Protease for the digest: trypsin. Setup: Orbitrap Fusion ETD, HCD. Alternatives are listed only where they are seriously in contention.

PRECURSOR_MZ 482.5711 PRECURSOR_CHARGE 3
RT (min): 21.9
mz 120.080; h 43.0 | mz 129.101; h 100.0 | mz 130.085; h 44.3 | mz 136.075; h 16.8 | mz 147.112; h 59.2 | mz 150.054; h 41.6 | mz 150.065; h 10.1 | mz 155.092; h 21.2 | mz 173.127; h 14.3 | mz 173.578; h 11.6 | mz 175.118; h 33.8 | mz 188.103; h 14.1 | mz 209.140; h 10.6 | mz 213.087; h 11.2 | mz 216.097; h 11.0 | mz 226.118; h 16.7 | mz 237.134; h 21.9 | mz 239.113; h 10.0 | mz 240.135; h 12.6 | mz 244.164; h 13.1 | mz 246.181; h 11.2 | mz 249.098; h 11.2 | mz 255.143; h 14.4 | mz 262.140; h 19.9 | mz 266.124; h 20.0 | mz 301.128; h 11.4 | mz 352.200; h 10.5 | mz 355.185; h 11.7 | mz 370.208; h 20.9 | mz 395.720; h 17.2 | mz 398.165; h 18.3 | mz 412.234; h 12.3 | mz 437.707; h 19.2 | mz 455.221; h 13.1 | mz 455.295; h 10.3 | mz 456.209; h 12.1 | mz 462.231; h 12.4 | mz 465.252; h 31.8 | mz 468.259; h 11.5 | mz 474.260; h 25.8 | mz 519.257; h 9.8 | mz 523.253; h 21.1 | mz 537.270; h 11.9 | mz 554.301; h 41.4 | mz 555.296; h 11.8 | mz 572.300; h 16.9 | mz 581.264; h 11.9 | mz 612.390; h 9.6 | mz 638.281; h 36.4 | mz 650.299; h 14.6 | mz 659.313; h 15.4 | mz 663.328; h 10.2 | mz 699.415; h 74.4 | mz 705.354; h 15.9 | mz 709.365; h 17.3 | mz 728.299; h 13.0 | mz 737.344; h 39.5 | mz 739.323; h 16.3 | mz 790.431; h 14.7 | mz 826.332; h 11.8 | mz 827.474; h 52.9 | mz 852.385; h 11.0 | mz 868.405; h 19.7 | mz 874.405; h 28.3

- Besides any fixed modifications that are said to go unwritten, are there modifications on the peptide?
  No.

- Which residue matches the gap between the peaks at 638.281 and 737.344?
  The difference is 99.063, which corresponds to valine (V), residue mass 99.068.

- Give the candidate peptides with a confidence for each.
  KENTVHVDNFDK
Certainty: confident, 99%
Other contenders: nothing close

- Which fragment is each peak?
  120.080 immonium F, 129.101 y1-H2O, 130.085 y1-NH3, 147.112 y1, 240.135 b2-H2O, 262.140 y2, 355.185 b6++, 395.720 b7-H2O++, 437.707 y7++, 455.221 b4-H2O, 456.209 b4-NH3, 462.231 b8++, 519.257 b9++, 523.253 y4, 554.301 b5-H2O, 572.300 b5, 638.281 y5, 650.299 b11++, 659.313 y11++, 709.365 b6, 737.344 y6, 790.431 b7-H2O, 874.405 y7

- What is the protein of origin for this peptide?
  Collagen alpha-5(VI) chain (Col6a5, A6H584), residues 1000 to 1011.